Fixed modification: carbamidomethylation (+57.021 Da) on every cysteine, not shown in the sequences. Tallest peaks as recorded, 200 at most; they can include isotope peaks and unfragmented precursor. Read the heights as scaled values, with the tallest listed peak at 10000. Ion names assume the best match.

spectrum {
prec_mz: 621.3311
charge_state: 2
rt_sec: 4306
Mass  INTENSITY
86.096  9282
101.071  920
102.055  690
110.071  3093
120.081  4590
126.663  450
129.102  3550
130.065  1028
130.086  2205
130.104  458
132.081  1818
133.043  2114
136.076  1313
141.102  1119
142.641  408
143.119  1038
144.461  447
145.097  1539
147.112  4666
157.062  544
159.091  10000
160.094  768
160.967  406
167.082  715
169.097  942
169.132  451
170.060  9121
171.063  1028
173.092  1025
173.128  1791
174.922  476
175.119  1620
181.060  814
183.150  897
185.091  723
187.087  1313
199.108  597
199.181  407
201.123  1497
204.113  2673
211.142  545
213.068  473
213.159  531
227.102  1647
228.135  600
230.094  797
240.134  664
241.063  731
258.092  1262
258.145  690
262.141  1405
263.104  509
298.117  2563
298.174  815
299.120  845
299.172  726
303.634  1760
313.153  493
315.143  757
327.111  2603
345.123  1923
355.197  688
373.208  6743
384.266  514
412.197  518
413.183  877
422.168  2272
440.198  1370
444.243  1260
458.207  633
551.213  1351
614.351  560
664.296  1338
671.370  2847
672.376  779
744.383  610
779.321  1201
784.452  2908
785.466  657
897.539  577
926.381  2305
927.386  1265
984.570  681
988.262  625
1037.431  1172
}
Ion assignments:
86.096 → L/I immonium
102.055 → E immonium
129.102 → y1-H2O
130.086 → y1-NH3
130.104 → y1-H2O isotope
133.043 → a1
147.112 → y1
228.135 → int. LGG
230.094 → a2
258.092 → b2
258.145 → y2-H2O
298.174 → int. PSI
299.172 → int. GGLA
327.111 → b3-H2O
345.123 → b3
355.197 → y3-H2O
373.208 → y3
440.198 → b4-H2O
444.243 → y4
458.207 → b4
614.351 → y6
671.370 → y7
672.376 → y7 isotope
784.452 → y8
897.539 → y9
984.570 → y10
Call: CPSILGGLAPEK (0.99)
Modifications: only the fixed ones
Theoretical neutral mass: 1240.6486 Da
Error: -0.7 ppm
Bond coverage: 8 of 11
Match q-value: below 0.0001
Organism: Homo sapiens
Measured neutral mass: 1240.648 Da
Probable second peptide in the scan: WQFDIECDK (2+), giving y2 262.141, b2 315.143, y3 422.168, y4 551.213, y5 664.296, y6 779.321

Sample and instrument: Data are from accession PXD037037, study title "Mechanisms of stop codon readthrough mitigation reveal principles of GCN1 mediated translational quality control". Species listed for the study: Caenorhabditis elegans and Homo sapiens. Peptides were generated by digestion with trypsin. These are HCD spectra acquired on Q Exactive HF.